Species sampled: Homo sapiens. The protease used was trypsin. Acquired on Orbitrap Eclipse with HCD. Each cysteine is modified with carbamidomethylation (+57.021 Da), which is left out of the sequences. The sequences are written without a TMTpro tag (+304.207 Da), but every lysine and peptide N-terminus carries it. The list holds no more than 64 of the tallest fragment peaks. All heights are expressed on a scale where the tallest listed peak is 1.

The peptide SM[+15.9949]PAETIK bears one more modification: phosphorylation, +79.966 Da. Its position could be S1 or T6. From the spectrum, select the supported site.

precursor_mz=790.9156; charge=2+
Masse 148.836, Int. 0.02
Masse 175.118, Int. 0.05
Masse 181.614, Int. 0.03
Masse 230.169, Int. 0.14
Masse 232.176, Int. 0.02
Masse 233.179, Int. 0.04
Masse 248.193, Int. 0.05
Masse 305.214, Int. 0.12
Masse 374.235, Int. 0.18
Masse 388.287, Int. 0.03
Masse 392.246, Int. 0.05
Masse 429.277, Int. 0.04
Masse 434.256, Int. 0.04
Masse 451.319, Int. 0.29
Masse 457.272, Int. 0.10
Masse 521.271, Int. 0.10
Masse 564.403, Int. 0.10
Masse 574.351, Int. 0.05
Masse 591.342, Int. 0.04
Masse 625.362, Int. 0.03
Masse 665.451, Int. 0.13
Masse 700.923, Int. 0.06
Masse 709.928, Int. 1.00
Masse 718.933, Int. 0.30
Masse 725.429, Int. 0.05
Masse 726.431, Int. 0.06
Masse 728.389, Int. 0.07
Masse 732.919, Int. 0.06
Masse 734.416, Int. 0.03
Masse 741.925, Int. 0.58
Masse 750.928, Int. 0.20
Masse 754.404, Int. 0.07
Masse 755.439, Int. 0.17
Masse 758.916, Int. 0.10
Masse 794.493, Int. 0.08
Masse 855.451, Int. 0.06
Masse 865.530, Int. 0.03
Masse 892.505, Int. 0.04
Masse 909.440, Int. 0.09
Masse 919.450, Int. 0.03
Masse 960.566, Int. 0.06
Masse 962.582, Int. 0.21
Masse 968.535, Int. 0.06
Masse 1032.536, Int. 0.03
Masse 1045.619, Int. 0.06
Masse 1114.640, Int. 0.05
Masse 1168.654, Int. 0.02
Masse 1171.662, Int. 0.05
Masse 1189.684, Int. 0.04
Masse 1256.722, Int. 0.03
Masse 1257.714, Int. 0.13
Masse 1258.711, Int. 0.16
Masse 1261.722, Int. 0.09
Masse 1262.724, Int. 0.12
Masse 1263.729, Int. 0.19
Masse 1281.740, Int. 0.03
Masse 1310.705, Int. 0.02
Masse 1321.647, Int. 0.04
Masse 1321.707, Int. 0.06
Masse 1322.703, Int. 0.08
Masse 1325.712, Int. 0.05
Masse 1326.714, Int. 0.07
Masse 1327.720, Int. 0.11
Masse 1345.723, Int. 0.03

The modification lies on S1, hence S[+79.9663]M[+15.9949]PAETIK. Ion(s) y3 at 665.451, y4 at 794.493 and y6 at 962.582: match for S1, no match for T6.

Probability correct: 99%
Peak assignments: 741.925 prec-H3PO4++; 451.319 y1; 962.582 y6; 665.451 y3; 305.214 intact tag; 564.403 y2; 758.916 prec-CH4SO++; 521.271 b2-H3PO4; 794.493 y4; 1045.619 y7-CH4SO; 1032.536 b7-H3PO4; 865.530 y5; 919.450 b6-H3PO4